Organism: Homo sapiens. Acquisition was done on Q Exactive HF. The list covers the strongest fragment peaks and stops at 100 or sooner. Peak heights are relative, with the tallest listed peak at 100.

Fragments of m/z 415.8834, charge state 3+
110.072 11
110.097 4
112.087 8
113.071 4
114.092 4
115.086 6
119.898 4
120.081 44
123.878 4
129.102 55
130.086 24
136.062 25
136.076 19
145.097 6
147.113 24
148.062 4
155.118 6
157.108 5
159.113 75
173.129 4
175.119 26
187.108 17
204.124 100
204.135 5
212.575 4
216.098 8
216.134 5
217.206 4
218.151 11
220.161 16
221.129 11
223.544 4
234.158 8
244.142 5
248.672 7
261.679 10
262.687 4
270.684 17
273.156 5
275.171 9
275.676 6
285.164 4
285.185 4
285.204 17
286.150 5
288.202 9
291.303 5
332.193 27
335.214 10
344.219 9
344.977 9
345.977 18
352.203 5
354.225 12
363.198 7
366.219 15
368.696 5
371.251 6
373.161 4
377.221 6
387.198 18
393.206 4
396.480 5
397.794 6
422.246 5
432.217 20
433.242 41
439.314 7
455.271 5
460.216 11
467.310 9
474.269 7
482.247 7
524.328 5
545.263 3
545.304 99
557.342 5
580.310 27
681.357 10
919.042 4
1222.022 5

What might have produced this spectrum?
#1 RKS[Phospho]LTFTGGAK: 0.98

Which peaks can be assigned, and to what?
112.09 = R-NH3 immonium | 120.08 = F immonium | 129.10 = y1-H2O | 130.09 = y1-NH3 | 147.11 = y1 | 216.10 = int TGG | 218.15 = y2 | 234.16 = b4-H3PO4²⁺ | 275.17 = y3 | 285.20 = b2 | 332.19 = y4 | 354.23 = b3-H3PO4 | 433.24 = y5 | 467.31 = b4-H3PO4 | 580.31 = y6 | 681.36 = y7

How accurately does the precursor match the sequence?
The computed m/z is 415.8832; the error is therefore +0.4 ppm.

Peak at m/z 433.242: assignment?
That's y5 at m/z 433.242, in other words the last 5 residues (TGGAK), charge 1+.

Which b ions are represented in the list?
b2.

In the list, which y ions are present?
y1, y2, y3, y4, y5, y6 and y7.